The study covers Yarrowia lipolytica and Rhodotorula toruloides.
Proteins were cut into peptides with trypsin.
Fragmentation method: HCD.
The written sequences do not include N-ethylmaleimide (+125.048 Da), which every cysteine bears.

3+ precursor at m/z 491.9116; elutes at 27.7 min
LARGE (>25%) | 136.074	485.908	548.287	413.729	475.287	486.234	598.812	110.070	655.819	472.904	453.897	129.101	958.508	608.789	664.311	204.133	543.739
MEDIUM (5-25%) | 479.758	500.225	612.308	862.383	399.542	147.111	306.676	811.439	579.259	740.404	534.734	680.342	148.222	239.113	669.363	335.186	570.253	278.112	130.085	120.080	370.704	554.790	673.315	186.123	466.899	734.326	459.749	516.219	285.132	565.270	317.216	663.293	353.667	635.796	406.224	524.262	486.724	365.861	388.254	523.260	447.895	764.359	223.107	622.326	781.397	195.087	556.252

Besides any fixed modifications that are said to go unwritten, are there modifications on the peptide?
The answer is no.

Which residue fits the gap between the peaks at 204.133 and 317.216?
Difference 113.083, in line with leucine or isoleucine (L/I) (residue mass 113.084).

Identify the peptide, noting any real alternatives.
{"GGYTHFAAGHSALGK": 0.99}

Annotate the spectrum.
imm(Y) at 136.074; parent-H2O^3+ at 485.908; y11^2+ at 548.287; y5 at 475.287; parent-NH3^3+ at 486.234; y12^2+ at 598.812; imm(H) at 110.070; y14^3+ at 472.904; y13^3+ at 453.897; y1-H2O at 129.101; y10 at 958.508; b14^2+ at 664.311; y2 at 204.133; b11^2+ at 543.739; y10^2+ at 479.758; b10^2+ at 500.225; b9 at 862.383; y12^3+ at 399.542; y1 at 147.111; y6^2+ at 306.676; y9 at 811.439; b12^2+ at 579.259; y8 at 740.404; b11-H2O^2+ at 534.734; y13^2+ at 680.342; int(TH) at 239.113; y7 at 669.363; y7^2+ at 335.186; b12-H2O^2+ at 570.253; b3 at 278.112; y1-NH3 at 130.085; imm(F) at 120.080; y8^2+ at 370.704; y2-H2O at 186.123; b7 at 734.326; b5 at 516.219; int(HF) at 285.132; y3 at 317.216; b13^2+ at 635.796; y9^2+ at 406.224; y4 at 388.254; int(GH) at 195.087